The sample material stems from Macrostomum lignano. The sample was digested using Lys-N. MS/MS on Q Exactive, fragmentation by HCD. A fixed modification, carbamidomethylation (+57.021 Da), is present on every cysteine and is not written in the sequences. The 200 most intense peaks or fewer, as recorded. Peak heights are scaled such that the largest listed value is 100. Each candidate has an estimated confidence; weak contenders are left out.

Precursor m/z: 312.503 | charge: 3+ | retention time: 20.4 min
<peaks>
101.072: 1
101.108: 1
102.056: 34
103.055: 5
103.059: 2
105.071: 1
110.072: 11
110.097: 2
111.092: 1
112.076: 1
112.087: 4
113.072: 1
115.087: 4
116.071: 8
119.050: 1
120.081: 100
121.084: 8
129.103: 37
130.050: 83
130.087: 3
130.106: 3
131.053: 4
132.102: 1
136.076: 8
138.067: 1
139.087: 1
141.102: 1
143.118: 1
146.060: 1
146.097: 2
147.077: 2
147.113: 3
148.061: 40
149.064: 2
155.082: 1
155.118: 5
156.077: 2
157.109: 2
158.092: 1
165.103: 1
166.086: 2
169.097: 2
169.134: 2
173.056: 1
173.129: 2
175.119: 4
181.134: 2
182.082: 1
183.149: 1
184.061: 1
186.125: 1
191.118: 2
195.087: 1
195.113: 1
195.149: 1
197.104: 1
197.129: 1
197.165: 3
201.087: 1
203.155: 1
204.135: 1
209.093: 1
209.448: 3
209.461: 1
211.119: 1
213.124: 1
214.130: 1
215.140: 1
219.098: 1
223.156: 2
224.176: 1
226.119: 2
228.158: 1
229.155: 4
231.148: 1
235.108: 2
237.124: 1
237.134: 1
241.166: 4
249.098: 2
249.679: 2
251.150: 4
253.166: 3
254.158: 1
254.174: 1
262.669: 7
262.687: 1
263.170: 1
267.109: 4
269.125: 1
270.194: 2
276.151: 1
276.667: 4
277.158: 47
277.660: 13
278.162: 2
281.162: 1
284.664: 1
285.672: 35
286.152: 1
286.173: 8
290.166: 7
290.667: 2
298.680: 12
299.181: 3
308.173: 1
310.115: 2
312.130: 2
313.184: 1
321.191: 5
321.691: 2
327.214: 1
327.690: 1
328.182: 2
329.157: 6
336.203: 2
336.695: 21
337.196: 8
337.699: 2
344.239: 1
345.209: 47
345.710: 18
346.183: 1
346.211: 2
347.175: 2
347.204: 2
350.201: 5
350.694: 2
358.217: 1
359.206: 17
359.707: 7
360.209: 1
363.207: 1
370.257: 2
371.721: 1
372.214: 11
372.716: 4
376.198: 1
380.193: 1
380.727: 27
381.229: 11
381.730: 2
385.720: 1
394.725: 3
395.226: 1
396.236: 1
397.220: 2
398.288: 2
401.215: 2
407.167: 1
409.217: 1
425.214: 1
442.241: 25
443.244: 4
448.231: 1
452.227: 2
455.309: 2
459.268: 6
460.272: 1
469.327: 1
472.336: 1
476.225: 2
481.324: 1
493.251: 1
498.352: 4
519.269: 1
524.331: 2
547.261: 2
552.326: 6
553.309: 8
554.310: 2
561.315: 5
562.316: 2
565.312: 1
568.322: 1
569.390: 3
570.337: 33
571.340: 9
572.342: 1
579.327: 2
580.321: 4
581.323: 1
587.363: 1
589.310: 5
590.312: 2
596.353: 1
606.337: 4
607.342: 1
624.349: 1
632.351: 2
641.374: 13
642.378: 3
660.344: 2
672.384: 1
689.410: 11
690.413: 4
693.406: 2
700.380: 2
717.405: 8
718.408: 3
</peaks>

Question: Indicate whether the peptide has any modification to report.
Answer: Modifications to report: none.

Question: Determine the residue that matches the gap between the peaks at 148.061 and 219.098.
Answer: The spacing of 71.037 matches alanine (A), whose residue mass is 71.037.

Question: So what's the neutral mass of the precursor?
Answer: Multiplying (m/z − 1.00728) by 3 gives a neutral mass of 934.487 Da.

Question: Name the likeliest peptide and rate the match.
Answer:
1. KLRGDFAE (confidence 0.99)

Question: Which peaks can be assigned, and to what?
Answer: 101.108 [a1], 102.056 [imm. E], 103.059 [imm. E 13C], 112.087 [imm. R-17], 120.081 [imm. F], 121.084 [imm. F 13C], 130.050 [y1-18], 131.053 [y1-18 13C], 148.061 [y1], 149.064 [y1 13C], 173.056 [int(GD)], 201.087 [y2-18], 214.130 [int(RG)], 219.098 [y2], 224.176 [b2-18], 228.158 [b4^2+], 270.194 [int(LR)], 276.667 [b5-18^2+], 277.158 [b5-17^2+], 277.660 [b5-17^2+ 13C], 278.162 [b5-17^2+ 13C2], 285.672 [b5^2+], 286.173 [b5^2+ 13C], 327.214 [int(LRG)], 329.157 [int(RGD)], 350.201 [b6-18^2+], 350.694 [b6-17^2+], 359.206 [b6^2+], 359.707 [b6^2+ 13C], 360.209 [b6^2+ 13C2], 385.720 [b7-18^2+], 394.725 [b7^2+], 395.226 [b7^2+ 13C], 398.288 [b3], 442.241 [int(LRGD)], 443.244 [int(LRGD) 13C], 455.309 [b4], 476.225 [int(RGDF)], 552.326 [b5-18], 553.309 [b5-17], 554.310 [b5-17 13C], 570.337 [b5], 571.340 [b5 13C], 572.342 [b5 13C2], 689.410 [a6], 690.413 [a6 13C], 700.380 [b6-17], 717.405 [b6], 718.408 [b6 13C]

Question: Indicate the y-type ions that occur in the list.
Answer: y1 and y2.

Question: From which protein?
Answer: Arginine kinase (A0A1I8IA01), residues 134 to 141 (not unique: other genes encoding it, 4).

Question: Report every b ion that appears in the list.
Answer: b3, b4, b5, b6 and b7.